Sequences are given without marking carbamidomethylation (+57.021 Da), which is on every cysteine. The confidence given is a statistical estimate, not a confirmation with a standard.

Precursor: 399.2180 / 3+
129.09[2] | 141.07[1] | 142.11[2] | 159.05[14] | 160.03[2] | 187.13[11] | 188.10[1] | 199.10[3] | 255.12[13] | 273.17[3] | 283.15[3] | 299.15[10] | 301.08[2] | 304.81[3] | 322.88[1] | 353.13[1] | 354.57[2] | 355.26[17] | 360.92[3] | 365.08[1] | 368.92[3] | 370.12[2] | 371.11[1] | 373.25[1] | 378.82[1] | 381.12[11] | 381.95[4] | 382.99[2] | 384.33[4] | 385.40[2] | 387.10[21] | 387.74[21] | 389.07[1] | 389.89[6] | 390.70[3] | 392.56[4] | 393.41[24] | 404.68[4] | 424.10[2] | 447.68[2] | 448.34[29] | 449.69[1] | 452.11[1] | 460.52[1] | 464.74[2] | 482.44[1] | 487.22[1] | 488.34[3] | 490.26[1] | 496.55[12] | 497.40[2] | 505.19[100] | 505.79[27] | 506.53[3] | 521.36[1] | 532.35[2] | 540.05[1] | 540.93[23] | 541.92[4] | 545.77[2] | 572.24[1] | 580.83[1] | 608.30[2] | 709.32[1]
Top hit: DANSVTSSLR[Label:13C(6)15N(4)]K[Label:13C(6)15N(2)]
Match probability: 0.99
PTMs: a heavy SILAC label on R10 and a heavy SILAC label on K11; Calculated mass: 1194.6323 Da; Share of listed intensity explained: 59%; Bond coverage: 6 of 10; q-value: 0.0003; Protein match: eIF5-mimic protein 1 (BZW2, Q9Y6E2); Residues: 199-209; Species: Homo sapiens
Annotated peaks: 159.05 a2+, 187.13 b2+, 273.17 a3+, 283.15 b3-H2O+, 299.15 y8+++, 301.08 b3+, 304.81 y5++, 355.26 y6++, 393.41 precursor-H2O+++, 404.68 y7++, 448.34 y8++, 496.55 y9-H2O++, 505.19 y9++, 540.93 y10++, 608.30 y5+

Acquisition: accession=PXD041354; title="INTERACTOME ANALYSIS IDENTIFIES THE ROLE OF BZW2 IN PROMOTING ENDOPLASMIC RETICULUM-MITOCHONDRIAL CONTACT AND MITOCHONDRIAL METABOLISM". The sample was taken from Homo sapiens. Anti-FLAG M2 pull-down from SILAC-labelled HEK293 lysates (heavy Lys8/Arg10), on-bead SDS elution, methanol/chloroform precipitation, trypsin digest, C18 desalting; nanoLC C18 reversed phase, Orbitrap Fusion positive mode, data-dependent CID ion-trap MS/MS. Recorded for this sample: strain: HEK293; material: cells; genotype: stable BZW2 expression; extract: anti-FLAG immunoprecipitation. Cleaved with trypsin. Instrument: Orbitrap Fusion, CID. Expect fragment mass errors of up to 0.5 m/z.